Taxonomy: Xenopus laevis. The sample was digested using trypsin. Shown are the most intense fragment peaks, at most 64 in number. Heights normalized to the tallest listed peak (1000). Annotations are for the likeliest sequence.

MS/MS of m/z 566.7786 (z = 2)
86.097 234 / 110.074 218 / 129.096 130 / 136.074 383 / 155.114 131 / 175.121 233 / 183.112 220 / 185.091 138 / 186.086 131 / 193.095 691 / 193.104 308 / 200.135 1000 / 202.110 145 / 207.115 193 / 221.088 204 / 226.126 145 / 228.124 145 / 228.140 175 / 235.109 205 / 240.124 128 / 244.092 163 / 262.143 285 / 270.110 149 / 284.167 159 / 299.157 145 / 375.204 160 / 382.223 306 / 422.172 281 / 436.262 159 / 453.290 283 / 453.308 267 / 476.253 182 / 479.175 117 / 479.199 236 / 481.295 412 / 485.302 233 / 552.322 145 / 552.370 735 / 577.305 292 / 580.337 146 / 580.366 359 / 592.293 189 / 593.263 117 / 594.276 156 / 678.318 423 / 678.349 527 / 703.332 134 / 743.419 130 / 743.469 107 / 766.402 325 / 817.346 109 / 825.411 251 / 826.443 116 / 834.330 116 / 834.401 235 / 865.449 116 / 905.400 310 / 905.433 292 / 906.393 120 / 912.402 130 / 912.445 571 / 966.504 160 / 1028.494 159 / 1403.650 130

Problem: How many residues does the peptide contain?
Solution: Its length is 10 residues.

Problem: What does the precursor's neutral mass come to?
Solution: By the relation M = (m/z − 1.00728) × 2, M is 1131.543 Da.

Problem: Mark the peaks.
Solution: 262.143 -> y(2)+; 422.172 -> y(3)+; 479.199 -> y(4)+; 592.293 -> y(5)+; 834.401 -> y(7)+; 905.400 -> y(8)+; 228.140 -> b(2)+; 703.332 -> y(6)-NH3+; 817.346 -> y(7)-NH3+; 200.135 -> a(2)+; 86.097 -> imm(L/I); 906.393 -> y(8)+ 13C

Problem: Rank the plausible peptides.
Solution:
1) NLANQLGC[Carbamidomethyl]DK 99%
Likely co-fragmented peptide: RPGAVVPPDGSAGHTVSQFTQR, charge 4, m/z 566.80; its peaks: 175.121 -> y(1)+; 382.223 -> b(4)+; 481.295 -> b(5)+; 580.366 -> b(6)+; 766.402 -> y(6)+; 966.504 -> y(8)+